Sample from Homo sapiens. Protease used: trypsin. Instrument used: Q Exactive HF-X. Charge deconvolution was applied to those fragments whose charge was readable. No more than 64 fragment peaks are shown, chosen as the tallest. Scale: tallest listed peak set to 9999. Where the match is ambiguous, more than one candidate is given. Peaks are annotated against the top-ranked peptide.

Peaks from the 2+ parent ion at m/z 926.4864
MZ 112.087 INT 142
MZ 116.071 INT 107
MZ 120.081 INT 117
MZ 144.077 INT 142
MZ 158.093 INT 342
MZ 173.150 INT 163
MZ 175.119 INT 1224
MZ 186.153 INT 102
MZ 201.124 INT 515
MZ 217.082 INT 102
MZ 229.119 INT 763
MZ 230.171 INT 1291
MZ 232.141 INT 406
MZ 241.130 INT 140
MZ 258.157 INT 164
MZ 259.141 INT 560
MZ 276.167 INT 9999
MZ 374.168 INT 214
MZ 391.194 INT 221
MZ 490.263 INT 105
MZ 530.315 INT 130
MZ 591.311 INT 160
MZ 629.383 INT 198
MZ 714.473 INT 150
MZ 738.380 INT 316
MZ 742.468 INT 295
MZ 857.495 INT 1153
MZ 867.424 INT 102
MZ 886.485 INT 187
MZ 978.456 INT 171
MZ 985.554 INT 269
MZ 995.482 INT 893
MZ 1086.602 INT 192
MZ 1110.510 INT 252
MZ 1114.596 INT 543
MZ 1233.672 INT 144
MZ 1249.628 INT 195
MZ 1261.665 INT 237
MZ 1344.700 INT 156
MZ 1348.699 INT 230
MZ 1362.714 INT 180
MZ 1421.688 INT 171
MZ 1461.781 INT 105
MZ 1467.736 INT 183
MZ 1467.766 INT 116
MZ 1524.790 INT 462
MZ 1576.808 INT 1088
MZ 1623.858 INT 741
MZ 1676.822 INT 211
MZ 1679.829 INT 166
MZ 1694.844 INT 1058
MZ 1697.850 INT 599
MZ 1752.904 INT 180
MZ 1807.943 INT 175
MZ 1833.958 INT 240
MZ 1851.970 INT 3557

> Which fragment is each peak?
y1 (175.12) | y2 (276.17) | y3 (391.19) | y4 (490.26) | y5 (591.31) | y6 (738.38) | y7 (867.42) | y8 (995.48) | y9 (1110.51) | y10 (1467.77) | y11 (1524.79) | y12 (1623.86) | y13 (1752.90) | b2 (229.12) | b5 (742.47) | b6 (857.50) | b7 (985.55) | b8 (1114.60) | b9 (1261.67) | b10 (1362.71) | b11 (1461.78) | b12 (1576.81) | y1-17 (158.09) | y2-18 (258.16) | y2-17 (259.14) | y3-17 (374.17) | y8-17 (978.46) | b10-18 (1344.70) | a2 (201.12) | a5 (714.47) | a8 (1086.60) | a9 (1233.67) | p (1851.97) | internal DT (217.08) | internal GK(tmt)D (530.32) | internal VGK(tmt)D (629.38) | imm R-17 (112.09) | imm F (120.08) | cleaved tag (230.17)

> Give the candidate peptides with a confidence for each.
VEVGK(tmt)DQEFTVDTR, 99%